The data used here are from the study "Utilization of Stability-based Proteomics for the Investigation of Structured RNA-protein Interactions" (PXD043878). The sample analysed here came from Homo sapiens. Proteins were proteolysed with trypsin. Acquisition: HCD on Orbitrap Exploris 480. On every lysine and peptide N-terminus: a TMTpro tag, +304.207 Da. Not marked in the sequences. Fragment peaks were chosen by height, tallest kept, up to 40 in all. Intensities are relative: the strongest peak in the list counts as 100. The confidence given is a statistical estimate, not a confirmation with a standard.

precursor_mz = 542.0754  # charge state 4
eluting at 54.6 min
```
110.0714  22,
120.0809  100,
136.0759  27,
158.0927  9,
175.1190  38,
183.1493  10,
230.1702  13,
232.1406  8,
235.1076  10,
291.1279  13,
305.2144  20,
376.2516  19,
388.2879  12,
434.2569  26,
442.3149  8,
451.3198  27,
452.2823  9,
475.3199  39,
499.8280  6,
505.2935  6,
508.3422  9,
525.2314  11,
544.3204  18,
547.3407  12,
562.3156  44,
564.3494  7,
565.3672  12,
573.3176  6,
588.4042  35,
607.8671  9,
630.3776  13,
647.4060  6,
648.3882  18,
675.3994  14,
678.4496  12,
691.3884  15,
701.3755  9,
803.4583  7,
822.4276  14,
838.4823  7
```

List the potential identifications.
AVLFCLSEDKK
Conf.: 99%
Other possibilities: none in contention

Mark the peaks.
120.0809 is imm(F), 305.2144 is intact tag, 376.2516 is b1, 442.3149 is y2 2+, 451.3198 is y1, 475.3199 is b2, 499.8280 is y3 2+, 564.3494 is y4 2+, 588.4042 is b3, 607.8671 is y5 2+, 838.4823 is b5

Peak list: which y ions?
y1, y2, y3, y4 and y5.

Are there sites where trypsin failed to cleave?
Missed sites: 1, after K10.

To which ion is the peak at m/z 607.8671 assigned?
That's y5 2+ at m/z 607.8671, in other words the last 5 residues (SEDKK), charge 2+.

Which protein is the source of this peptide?
Cofilin-1 (CFL1, P23528), residues 35 to 45.